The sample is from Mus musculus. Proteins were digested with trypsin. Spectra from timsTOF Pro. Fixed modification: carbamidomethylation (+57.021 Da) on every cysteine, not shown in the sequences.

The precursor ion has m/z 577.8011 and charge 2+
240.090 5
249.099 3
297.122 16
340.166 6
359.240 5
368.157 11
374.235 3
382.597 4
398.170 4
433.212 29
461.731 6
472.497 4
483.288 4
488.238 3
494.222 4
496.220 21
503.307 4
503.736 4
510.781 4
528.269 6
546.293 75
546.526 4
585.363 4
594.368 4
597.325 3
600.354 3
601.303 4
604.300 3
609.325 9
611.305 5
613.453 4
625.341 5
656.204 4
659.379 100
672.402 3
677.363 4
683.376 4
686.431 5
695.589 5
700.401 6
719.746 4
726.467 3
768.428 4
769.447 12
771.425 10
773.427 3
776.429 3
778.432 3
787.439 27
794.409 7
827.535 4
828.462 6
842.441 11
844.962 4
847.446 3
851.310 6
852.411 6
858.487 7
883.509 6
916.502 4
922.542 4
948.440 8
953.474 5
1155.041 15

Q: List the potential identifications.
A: (-17.03)-QANAQLLEER - high, 99%

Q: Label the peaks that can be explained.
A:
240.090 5 unassigned
249.099 3 unassigned
297.122 16 b3
340.166 6 a4
359.240 5 unassigned
368.157 11 b4
374.235 3 unassigned
382.597 4 unassigned
398.170 4 unassigned
433.212 29 y3
461.731 6 unassigned
472.497 4 unassigned
483.288 4 unassigned
488.238 3 unassigned
494.222 4 unassigned
496.220 21 b5
503.307 4 unassigned
503.736 4 unassigned
510.781 4 unassigned
528.269 6 unassigned
546.293 75 y4
546.526 4 unassigned
585.363 4 unassigned
594.368 4 unassigned
597.325 3 unassigned
600.354 3 unassigned
601.303 4 unassigned
604.300 3 unassigned
609.325 9 unassigned
611.305 5 unassigned
613.453 4 unassigned
625.341 5 unassigned
656.204 4 unassigned
659.379 100 y5
672.402 3 unassigned
677.363 4 unassigned
683.376 4 unassigned
686.431 5 unassigned
695.589 5 unassigned
700.401 6 unassigned
719.746 4 unassigned
726.467 3 unassigned
768.428 4 unassigned
769.447 12 unassigned
771.425 10 unassigned
773.427 3 unassigned
776.429 3 unassigned
778.432 3 unassigned
787.439 27 y6
794.409 7 unassigned
827.535 4 unassigned
828.462 6 unassigned
842.441 11 unassigned
844.962 4 unassigned
847.446 3 unassigned
851.310 6 unassigned
852.411 6 unassigned
858.487 7 unassigned
883.509 6 unassigned
916.502 4 unassigned
922.542 4 unassigned
948.440 8 unassigned
953.474 5 unassigned
1155.041 15 unassigned